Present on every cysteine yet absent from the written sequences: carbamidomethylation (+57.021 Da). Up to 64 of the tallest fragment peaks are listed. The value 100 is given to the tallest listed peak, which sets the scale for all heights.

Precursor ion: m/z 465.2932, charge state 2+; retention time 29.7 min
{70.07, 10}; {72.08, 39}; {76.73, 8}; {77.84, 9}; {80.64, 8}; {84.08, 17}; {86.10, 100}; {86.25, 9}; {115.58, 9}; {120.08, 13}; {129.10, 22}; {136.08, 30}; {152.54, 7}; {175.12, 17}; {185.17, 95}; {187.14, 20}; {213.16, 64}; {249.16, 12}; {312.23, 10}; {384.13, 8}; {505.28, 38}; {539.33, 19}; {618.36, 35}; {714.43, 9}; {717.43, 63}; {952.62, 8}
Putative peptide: VIVITGATR (99%)
Modifications: none
Molecular formula: C41H76N12O12
Calculated monoisotopic mass: 928.5706 Da
Precursor mass error: +1.4 ppm
Matched intensity: 68%
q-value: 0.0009
From protein: Uncharacterized protein (ASPBRDRAFT_78426, A0A1L9U7X2)
Measured neutral mass: 928.572 Da
Peaks accounted for: y1 = 175.12; y5 = 505.28; y6 = 618.36; y7 = 717.43; b2 = 213.16; b3 = 312.23; a2 = 185.17; immonium V = 72.08; immonium L/I = 86.10

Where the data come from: The biological material was derived from Aspergillus brasiliensis CBS 101740. Experimental condition: strain: CBS 101740; material: conidia; treatment: untreated control; dose: 0 J/cm2. Proteolysis: trypsin. For these measurements the instrument was Q Exactive HF.